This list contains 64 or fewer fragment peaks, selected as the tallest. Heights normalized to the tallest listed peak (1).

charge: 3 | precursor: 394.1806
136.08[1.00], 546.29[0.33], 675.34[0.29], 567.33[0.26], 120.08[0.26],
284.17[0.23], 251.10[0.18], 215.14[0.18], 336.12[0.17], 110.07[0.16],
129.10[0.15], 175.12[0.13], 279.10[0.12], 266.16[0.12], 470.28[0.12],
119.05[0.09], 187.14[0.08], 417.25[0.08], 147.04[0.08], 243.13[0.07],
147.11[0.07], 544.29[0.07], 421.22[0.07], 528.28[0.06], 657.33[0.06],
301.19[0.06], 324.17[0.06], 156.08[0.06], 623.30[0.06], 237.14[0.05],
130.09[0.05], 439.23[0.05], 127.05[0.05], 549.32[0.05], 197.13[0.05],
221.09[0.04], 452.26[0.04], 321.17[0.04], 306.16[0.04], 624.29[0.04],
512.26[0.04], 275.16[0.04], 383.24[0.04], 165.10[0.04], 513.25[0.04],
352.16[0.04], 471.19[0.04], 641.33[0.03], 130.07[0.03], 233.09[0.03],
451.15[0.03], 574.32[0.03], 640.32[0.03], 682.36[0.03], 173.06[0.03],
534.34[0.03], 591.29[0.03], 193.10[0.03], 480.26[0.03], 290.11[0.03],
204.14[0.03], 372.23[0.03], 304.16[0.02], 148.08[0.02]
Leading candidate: YGDYDPSVHK [99%]
Chemical formula: C53H73N13O18 | Monoisotopic mass: 1179.5197 Da | Error: +0.3 ppm | Share of listed intensity explained: 47% | Bonds covered: 8 of 9 | Protein match: Merlin (NF2, P35240) | Residues: 150-159 | Taxon: Homo sapiens
Interpreted peaks: 147.11 -> y1 | 284.17 -> y2 | 383.24 -> y3 | 470.28 -> y4 | 567.33 -> y5 | 682.36 -> y6 | 221.09 -> b2 | 336.12 -> b3 | 129.10 -> y1-H2O | 130.09 -> y1-NH3 | 266.16 -> y2-H2O | 452.26 -> y4-H2O | 549.32 -> y5-H2O | 275.16 -> y5-H2O^2+ | 193.10 -> a2 | 306.16 -> internal SVH-H2O | 324.17 -> internal SVH | 421.22 -> internal PSVH | 451.15 -> internal GDYD | 110.07 -> imm. H | 136.08 -> imm. Y

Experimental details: The material is from Homo sapiens. Cleaved with trypsin. Mass spectrometer: Orbitrap Fusion.